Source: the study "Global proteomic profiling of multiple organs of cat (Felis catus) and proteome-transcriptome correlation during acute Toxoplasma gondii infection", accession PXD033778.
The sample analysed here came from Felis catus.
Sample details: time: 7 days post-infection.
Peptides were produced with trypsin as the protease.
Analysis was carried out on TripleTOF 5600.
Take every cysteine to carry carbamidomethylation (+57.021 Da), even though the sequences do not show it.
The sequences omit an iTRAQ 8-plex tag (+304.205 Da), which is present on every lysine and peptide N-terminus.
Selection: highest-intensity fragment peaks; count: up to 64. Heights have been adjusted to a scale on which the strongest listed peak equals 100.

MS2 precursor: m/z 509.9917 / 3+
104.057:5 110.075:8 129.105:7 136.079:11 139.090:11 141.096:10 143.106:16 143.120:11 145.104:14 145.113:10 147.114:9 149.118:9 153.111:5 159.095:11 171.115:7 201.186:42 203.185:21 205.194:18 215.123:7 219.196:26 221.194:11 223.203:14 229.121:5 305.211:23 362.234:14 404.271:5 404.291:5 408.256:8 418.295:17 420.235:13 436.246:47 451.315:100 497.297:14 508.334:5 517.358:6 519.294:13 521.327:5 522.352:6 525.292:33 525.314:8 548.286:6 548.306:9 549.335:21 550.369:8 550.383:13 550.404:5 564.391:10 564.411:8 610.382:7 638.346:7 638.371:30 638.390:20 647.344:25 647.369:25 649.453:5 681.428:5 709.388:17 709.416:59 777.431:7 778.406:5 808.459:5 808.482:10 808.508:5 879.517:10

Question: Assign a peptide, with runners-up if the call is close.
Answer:
- GYLAVAVVK [secure]

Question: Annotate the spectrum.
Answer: {"tag ion": 305.211, "b1+": 362.234, "y1+": 451.315, "a2+": 497.297, "b2+": 525.292, "y2+": 550.383, "a3+": 610.382, "b3+": 638.371, "y3+": 649.453, "b4+": 709.416, "b5+": 808.482, "b6+": 879.517}